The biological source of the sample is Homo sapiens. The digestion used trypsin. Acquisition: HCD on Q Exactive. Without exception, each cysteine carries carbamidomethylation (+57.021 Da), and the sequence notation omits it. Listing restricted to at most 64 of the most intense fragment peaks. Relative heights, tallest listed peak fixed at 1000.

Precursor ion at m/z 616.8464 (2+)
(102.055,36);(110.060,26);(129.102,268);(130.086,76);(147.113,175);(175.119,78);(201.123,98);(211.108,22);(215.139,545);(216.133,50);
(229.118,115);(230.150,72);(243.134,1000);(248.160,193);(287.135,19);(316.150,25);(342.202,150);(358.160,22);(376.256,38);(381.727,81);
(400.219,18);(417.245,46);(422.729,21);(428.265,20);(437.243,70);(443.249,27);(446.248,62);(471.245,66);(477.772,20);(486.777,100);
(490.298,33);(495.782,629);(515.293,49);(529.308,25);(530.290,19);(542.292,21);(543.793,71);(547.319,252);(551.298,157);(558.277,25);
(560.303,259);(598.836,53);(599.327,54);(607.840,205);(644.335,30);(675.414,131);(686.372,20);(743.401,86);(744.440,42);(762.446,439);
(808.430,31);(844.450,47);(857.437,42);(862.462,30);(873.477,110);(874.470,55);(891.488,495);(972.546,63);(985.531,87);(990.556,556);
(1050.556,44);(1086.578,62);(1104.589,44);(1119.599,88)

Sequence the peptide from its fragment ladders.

Given a precursor m/z of 616.8464 and a charge of 2+, the neutral mass equals 1231.678 Da.

For the y series, read from the C-terminus and start from water plus a proton (19.018):
y1 147.113: +128.095 = K
y2 248.160: +101.047 = T
y3 376.256: +128.096 = K
y4 490.298: +114.042 = N
y5 547.319: +57.021 = G
y6 675.414: +128.095 = K
y7 762.446: +87.032 = S
y8 891.488: +129.042 = E
y9 990.556: +99.068 = V
y10 1119.599: +129.043 = E
Final y -> MH+: 113.09 = L/I

Stepping through the b ions from the N-terminus, beginning from a proton (1.007):
b2 243.134: +242.127 = a gap consistent with E + L/I, or K + N
b3 342.202: +99.068 = V
b4 471.245: +129.043 = E
b5 558.277: +87.032 = S
b6 686.372: +128.095 = K
b8 857.437: +171.065 = a gap consistent with G + N
b9 985.531: +128.094 = K
b10 1086.578: +101.047 = T
From: last b ion; to: whole peptide (MH+ - H2O); difference: 128.10 = K

Result: LEVESKGNKTK, 1231.677 Da (calculated). Note that the steps do not separate L from I.

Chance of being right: 0.99
Fragment annotation:
immonium E: 102.055
y1-H2O: 129.102
y1-NH3: 130.086
y1: 147.113
internal EV-CO: 201.123
internal EV-H2O: 211.108
a2: 215.139
internal SK: 216.133
internal EV: 229.118
y2-H2O: 230.150
b2: 243.134
y2: 248.160
internal VES: 316.150
b3: 342.202
internal EVE: 358.160
y3: 376.256
y7++: 381.727
y8-H2O++: 437.243
a4: 443.249
y8++: 446.248
b4: 471.245
y9-H2O++: 486.777
y4: 490.298
y9++: 495.782
y5-H2O: 529.308
y5-NH3: 530.290
b10++: 543.793
y5: 547.319
y10-H2O++: 551.298
b5: 558.277
y10++: 560.303
precursor-H2O++: 607.840
y6: 675.414
b6: 686.372
y7-H2O: 744.440
y7: 762.446
b8: 857.437
y8-H2O: 873.477
y8-NH3: 874.470
y8: 891.488
y9-H2O: 972.546
b9: 985.531
y9: 990.556
b10: 1086.578
y10: 1119.599